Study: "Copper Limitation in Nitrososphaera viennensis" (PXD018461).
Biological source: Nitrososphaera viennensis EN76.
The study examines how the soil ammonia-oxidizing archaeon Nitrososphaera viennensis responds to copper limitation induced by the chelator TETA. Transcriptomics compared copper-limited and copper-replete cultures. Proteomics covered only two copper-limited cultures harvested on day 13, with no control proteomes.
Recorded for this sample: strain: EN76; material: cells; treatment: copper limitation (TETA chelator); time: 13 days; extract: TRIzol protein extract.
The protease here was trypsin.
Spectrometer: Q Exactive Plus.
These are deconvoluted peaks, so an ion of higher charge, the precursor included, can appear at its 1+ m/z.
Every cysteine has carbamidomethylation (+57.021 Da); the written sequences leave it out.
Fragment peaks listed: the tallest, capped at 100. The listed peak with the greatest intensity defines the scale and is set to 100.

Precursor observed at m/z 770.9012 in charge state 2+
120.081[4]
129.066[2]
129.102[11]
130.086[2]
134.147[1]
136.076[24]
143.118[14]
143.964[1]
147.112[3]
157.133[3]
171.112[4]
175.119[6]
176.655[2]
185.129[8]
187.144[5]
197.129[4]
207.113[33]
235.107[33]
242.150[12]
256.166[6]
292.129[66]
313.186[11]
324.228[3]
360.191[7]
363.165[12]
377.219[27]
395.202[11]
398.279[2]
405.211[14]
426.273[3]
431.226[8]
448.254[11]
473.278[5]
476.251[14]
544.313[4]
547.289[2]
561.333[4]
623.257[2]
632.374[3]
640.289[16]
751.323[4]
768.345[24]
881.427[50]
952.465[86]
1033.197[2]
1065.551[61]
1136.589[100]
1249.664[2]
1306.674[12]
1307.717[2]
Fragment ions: 136.076 Y immonium, 143.118 int GI-CO, 157.133 int IA-CO, 171.112 int GI, 175.119 y1, 185.129 int IA, 207.113 a2, 235.107 b2, 242.150 int LQ, 256.166 int ALA, 292.129 b3, 313.186 int ALQ, 377.219 a4, 395.202 y3, 405.211 b4, 426.273 int LALQ, 448.254 a5, 476.251 b5, 623.257 y5-NH3, 640.289 y5, 751.323 y6-NH3, 768.345 y6, 881.427 y7, 952.465 y8, 1065.551 y9, 1136.589 y10, 1249.664 y11, 1306.674 y12
ID: AYGIALALQNMGYR
Probability correct: 0.99
Monoisotopic mass: 1539.7868 Da | Precursor error: +0.7 ppm | Explained intensity: 88% | Cleavages seen: 10 of 13 | Organism: Nitrososphaera viennensis | Neutral mass: 1539.788 Da | Order taken from the database: A1-Y2, N10-M11, G12-Y13